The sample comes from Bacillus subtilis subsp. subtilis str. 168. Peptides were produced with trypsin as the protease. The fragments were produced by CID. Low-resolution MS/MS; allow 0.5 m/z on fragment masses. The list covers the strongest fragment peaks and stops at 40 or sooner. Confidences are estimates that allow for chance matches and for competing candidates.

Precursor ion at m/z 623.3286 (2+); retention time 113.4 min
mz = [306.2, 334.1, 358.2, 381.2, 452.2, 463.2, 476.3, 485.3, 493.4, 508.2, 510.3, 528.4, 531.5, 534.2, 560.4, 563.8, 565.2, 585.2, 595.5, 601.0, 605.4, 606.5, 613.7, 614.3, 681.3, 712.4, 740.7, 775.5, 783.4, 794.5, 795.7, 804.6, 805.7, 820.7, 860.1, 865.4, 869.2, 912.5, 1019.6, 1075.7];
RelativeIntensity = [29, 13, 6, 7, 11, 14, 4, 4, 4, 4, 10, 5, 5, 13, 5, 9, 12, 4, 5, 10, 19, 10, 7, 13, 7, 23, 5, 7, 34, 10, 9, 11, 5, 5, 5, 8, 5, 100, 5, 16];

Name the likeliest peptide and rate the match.
(+57.02)-LYEAFLAAYK
Assignment confidence: high, 85%

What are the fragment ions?
381.2,y3 +AYK
452.2,y4 +A
565.2,y5 +L
712.4,y6 +F
783.4,y7 +A
912.5,y8 +E
1075.7,y9 +Y
334.1,b2 +(+57.02)-LY
463.2,b3 +E
534.2,b4 +A
681.3,b5 +F
794.5,b6 +L
865.4,b7 +A
306.2,a2
614.3,precursor-H2O++

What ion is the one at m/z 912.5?
Peak m/z 912.5 -> y8: the last 8 residues (EAFLAAYK), charge 1+.

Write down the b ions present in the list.
b2, b3, b4, b5, b6 and b7.

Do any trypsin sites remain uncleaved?
The peptide contains none.